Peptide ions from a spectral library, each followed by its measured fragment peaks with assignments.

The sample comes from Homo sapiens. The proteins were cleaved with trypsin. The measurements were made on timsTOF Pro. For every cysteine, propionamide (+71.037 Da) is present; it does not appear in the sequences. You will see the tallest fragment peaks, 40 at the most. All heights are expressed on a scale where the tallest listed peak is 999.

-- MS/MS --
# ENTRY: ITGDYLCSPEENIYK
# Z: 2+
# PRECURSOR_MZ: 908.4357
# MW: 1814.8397
MZ	abundance	assignment
328.17	95
329.15	83
359.20	161
437.17	102	int TGDY
439.19	128
449.21	96
496.26	178
505.23	85
522.26	208	a5+
537.30	81	y4+
540.31	94
550.25	469	b5+
635.33	134
659.32	229
663.34	222	b6+
666.34	83	y5+
674.35	78
700.36	92
793.39	82
837.39	119	b7+
844.34	105
892.44	457	y7+
899.43	95	parent-H2O++
899.93	241
979.47	765	y8+
999.54	83
1017.44	173
1145.50	82
1153.52	651	y9+
1229.58	121
1266.62	192	y10+
1358.69	419
1358.71	135
1360.68	100
1429.67	217	y11+
1702.76	180	y14+
1813.75	439
1815.74	177
1815.86	999
1817.84	431
Conf.: firm, 99%

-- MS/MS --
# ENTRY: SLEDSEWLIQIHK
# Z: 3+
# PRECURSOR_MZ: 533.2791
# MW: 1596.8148
MZ	abundance	assignment
267.17	106
284.17	255	y2+
314.10	140
397.25	276	y3+
403.16	91
413.20	98
425.13	119
443.15	186
445.19	131	b4+
461.15	155	int EDSE
463.18	96
503.29	246
507.30	140	y4-H2O+
508.29	172	y4-NH3+
518.19	99	int DSEW
525.31	390	y4+
563.80	101
564.29	110
611.22	98
619.24	102
622.39	388
629.23	170
631.27	159
638.40	999	y5+
641.31	308
664.85	122
666.38	101
736.48	133
742.31	121
751.48	881	y6+
754.39	170
760.32	295
808.47	114
846.43	153
937.56	347	y7+
938.57	415
981.54	102
1153.64	142	y9+
1377.73	205
1397.71	180	y11+
Conf.: firm, 99%

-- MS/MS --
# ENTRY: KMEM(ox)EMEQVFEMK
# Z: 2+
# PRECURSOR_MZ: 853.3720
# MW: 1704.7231
MZ	abundance	assignment
259.08	11
278.16	25	y2+
371.17	14	b3-H2O+
373.18	15
389.19	23	b3+
407.20	41	y3+
456.23	11
486.23	11
500.24	12
508.30	15
544.75	14
554.26	62	y4+
577.74	16
637.27	22	a5+
653.34	15	y5+
655.83	19
665.26	13	b5+
682.29	12
715.30	15	y11-NH3++
725.30	12
909.33	13
910.42	17	y7+
1016.59	13
1041.48	24	y8+
1053.40	43	b8+
1152.48	54	b9+
1153.46	19
1253.57	12
1275.70	19
1317.58	12	y10+
1428.57	17	b11+
1447.57	12
1556.72	40
1577.62	13	y12+
1641.73	277
1687.71	78
1703.92	23
1705.73	999	parent+
1705.79	58
1705.86	86
Conf.: firm, 98%

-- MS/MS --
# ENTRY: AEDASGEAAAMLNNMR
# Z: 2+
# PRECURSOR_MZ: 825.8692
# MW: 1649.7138
MZ	abundance	assignment
235.11	103
316.12	319	b3+
359.15	134	a4+
385.14	88
387.15	252	b4+
420.20	174	y3+
456.18	147	b5-H2O+
531.21	146
534.24	415	y4+
598.24	99
602.25	107
632.25	147	a7+
642.24	155	b7-H2O+
647.33	592	y5+
660.25	220	b7+
672.30	110
713.27	192	b8-H2O+
731.29	395	b8+
778.37	826	y6+
798.38	105
802.32	281	b9+
806.39	147
808.37	104
849.40	999	y7+
873.36	202	b10+
920.44	953	y8+
991.48	879	y9+
1001.46	173
1004.40	99	b11+
1114.55	103
1120.52	261	y10+
1177.54	586	y11+
1264.57	226	y12+
1265.58	352
1307.58	140
1420.67	151
1614.70	118
1632.71	250
1650.72	226	parent+
1653.79	355
Conf.: firm, 99%